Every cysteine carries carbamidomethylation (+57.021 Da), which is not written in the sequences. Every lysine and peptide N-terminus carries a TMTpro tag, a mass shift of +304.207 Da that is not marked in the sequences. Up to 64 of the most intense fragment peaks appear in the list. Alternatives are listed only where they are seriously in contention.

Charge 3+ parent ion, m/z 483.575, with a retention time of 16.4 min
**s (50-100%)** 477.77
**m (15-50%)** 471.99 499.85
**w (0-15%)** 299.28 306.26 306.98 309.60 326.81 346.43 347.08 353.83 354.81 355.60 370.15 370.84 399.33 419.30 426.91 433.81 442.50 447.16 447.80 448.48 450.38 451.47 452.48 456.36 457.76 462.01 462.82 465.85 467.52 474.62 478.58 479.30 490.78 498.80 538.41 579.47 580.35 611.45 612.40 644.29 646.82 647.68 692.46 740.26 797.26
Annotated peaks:
- 451.47: y1
- 538.41: y2
- 740.26: b3
- 456.36: b5++
- 499.85: b6++
- 477.77: p-H2O+++
- 452.48: y1 13C
First choice: CDCGNSK
Certainty: very high
Calculated monoisotopic mass: 1447.7045 Da
Matched intensity: 60%
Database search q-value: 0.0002
Species: Homo sapiens
Measured neutral mass: 1447.703 Da
Stretches of unproven order: C1-C3, G4-N5

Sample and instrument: The sample under study is from Homo sapiens. The study maps ERK-dependent protein and phosphosite changes in KRAS mutant pancreatic cancer cell lines treated with the selective ERK1/2 inhibitor SCH772984 or DMSO for 1 and 24 h. Each cell line forms one TMTpro 16-plex set (quadruplicates per condition and time), fractionated by high-pH reversed phase and analysed for global proteome and Fe-NTA/TiO2-enriched phosphoproteome. Enzyme: trypsin. Spectra were acquired by CID fragmentation; the instrument was Orbitrap Fusion Lumos. Low-resolution MS/MS; allow 0.5 m/z on fragment masses.